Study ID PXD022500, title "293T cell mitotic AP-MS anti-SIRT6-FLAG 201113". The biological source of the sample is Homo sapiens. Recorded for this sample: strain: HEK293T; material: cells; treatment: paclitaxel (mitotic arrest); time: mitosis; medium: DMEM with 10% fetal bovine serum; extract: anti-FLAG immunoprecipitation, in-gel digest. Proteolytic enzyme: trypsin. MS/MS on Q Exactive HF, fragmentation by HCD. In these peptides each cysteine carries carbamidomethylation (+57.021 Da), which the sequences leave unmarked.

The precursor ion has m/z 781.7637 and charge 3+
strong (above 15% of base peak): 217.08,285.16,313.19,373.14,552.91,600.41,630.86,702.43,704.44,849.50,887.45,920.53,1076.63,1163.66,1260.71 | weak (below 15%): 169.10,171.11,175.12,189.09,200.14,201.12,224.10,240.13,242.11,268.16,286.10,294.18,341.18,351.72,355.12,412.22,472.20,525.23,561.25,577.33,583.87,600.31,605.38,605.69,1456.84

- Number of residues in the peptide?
  Peptide length = 23 residues.

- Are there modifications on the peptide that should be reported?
  Modifications to report: none.

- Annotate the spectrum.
  y1 at 175.12, y5 at 605.38, y6 at 702.43, y6(2+) at 351.72, y7 at 849.50, y8 at 920.53, y10 at 1076.63, y11 at 1163.66, y12 at 1260.71, y12(2+) at 630.86, y14 at 1456.84, b2 at 217.08, b6 at 561.25, b9 at 887.45, b3-H2O at 286.10, b4-H2O at 373.14, b5-H2O at 472.20, a2 at 189.09, PA internal at 169.10, VA internal at 171.11, PSG-H2O internal at 224.10, PSG internal at 242.11, PAV internal at 268.16, AVN internal at 285.16, PVP internal at 294.18, VPSG internal at 341.18, PSGVA internal at 412.22

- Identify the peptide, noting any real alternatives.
  - DTSSVAVNLPVPSGVAFPAVFLR | 99%

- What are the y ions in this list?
  y1, y5, y6, y7, y8, y10, y11, y12 and y14.

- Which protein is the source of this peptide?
  RNA polymerase II-associated protein 1 (RPAP1, Q9BWH6), residues 113 to 135.

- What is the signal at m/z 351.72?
  m/z: 351.72 | Ion: y6(2+) | Description: the last 6 residues (PAVFLR), charge 2+

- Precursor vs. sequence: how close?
  Theoretical m/z 781.7618; mass error +2.5 ppm.